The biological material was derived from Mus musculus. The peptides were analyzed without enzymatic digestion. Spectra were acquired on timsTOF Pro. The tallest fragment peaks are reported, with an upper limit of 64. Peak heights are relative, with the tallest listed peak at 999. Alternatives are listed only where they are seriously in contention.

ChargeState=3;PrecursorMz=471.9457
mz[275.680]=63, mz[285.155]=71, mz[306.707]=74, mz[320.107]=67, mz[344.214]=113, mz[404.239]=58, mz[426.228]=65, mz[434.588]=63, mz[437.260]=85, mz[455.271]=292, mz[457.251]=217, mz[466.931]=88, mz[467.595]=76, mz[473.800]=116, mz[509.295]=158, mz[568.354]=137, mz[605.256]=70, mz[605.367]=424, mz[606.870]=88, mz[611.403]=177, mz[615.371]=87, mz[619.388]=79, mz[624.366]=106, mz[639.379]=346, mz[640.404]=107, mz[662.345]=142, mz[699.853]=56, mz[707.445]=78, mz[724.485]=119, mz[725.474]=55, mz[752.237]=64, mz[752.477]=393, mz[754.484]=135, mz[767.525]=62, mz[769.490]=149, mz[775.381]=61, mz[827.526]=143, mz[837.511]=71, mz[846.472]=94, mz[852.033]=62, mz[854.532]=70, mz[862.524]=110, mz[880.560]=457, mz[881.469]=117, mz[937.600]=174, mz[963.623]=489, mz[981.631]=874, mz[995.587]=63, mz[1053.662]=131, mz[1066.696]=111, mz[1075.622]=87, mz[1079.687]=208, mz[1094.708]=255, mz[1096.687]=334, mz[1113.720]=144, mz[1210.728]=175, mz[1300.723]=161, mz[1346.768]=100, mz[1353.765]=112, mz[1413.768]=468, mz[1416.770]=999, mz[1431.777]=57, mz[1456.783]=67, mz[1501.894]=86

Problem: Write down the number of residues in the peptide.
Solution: Number of residues: 12.

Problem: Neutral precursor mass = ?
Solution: With 1.00728 as the proton mass, (m/z − 1.00728) × 3 = 1412.815 Da.

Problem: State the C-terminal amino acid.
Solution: Tryptophan (W).

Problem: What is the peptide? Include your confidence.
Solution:
- [Acetyl]-AGRKLALKTIDW (0.99)

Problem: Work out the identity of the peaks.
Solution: 662.35 y5; 846.47 y7; 455.27 b4; 568.35 b5; 752.48 b7; 880.56 b8; 981.63 b9; 1094.71 b10; 605.37 b11++; 437.26 b4-H2O; 275.68 b5-H2O++; 963.62 b9-H2O; 724.49 a7

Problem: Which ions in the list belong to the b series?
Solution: b4, b5, b7, b8, b9, b10 and b11.

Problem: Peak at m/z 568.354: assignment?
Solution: Identity of m/z 568.354: b5 - the first 5 residues (AGRKL), charge 1+.